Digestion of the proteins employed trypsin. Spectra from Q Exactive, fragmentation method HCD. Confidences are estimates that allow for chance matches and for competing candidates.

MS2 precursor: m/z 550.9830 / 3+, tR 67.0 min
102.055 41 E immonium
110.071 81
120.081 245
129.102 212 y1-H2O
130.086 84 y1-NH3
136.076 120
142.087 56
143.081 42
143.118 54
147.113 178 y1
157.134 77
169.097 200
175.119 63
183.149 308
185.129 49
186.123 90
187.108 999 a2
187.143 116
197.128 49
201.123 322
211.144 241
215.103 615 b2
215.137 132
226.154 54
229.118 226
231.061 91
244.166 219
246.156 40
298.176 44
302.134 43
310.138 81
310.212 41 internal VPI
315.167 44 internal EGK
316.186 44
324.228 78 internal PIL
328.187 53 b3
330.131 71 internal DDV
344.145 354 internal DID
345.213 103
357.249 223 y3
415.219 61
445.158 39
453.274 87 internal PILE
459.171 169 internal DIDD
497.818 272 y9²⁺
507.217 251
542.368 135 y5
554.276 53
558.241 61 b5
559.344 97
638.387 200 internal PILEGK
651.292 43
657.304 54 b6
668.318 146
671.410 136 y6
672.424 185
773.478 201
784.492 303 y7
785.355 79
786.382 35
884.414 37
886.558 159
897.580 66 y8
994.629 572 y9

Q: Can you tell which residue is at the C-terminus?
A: Lysine (K).

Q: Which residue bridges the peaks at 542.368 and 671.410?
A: Between the peaks lies a gap of 129.042, matching glutamate (E), for which the residue mass is 129.043.

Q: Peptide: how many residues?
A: The peptide has 15 residues.

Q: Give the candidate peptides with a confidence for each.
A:
1) VDIDDVPILEGKPIK (confident)